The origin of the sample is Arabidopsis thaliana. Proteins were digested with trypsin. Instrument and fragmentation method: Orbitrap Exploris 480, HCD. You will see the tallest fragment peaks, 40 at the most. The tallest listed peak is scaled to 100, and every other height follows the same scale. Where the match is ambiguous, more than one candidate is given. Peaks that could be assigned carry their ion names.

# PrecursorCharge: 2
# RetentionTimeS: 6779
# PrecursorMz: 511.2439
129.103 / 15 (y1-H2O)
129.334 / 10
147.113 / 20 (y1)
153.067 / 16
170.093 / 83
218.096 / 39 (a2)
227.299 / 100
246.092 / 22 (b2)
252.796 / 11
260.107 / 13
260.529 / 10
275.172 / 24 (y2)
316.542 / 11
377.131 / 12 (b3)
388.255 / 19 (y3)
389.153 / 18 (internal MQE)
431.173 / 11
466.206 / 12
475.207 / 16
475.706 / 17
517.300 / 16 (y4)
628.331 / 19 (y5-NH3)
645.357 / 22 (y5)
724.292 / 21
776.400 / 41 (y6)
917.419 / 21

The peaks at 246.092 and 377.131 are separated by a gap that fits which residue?
The separation is 131.039, consistent with methionine (M) at residue mass 131.040.

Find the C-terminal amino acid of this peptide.
That is lysine (K).

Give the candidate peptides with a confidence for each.
* NMMQEIQK (99%)

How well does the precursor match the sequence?
Compared with the calculated m/z (511.2439), the error amounts to 0.0 ppm.

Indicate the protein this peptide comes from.
Hsp70-Hsp90 organizing protein 1 (HOP1, Q9LNB6), residues 157 to 164; number of other genes with the same peptide: 1.

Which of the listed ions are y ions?
y1, y2, y3, y4, y5 and y6.